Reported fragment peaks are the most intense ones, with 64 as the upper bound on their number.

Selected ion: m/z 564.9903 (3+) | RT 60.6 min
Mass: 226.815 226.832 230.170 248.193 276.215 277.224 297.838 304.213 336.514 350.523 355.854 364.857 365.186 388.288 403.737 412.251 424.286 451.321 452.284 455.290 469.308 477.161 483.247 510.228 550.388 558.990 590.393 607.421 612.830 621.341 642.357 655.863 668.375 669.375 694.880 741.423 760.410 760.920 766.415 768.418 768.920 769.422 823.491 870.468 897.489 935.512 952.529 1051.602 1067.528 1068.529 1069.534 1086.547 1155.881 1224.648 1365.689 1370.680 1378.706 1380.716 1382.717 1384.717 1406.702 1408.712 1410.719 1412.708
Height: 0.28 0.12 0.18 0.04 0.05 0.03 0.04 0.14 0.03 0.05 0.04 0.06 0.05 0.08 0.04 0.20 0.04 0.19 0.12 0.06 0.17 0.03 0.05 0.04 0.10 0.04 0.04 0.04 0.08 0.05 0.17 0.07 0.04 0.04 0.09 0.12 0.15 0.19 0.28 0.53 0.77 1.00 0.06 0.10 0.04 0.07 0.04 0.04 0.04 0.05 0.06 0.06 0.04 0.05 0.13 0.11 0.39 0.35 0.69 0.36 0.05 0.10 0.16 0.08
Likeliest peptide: [TMTpro]-FW[Trp->Kynurenin]VESEK[TMTpro]R [0.90]
Modifications: a TMTpro tag on the N-terminus, oxidation to kynurenine on W2 and a TMTpro tag on K7 | Chemical formula: C65[13C]14H123N15[15N]4O21 | Calculated monoisotopic mass: 1691.9492 Da | Bonds covered: 5 of 7 | Order not fixed by the main ion series: S5-E6, K7-R8
Marked peaks:
ion	m/z
y2++	304.213
y4-NH3++	403.737
y4++	412.251
a1	424.286
b1	452.284
precursor-H2O+++	558.990
y2-NH3	590.393
y2	607.421
y7-NH3++	612.830
y7++	621.341
b2	642.357
b3	741.423
y4	823.491
b4	870.468
y5-NH3	935.512
y5	952.529
y6	1051.602
b6-H2O	1068.529
b6-H2O isotope	1069.534
b6	1086.547
y7-NH3	1224.648

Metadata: The protein sample was treated with trypsin for digestion. The instrument used was Orbitrap Fusion Lumos.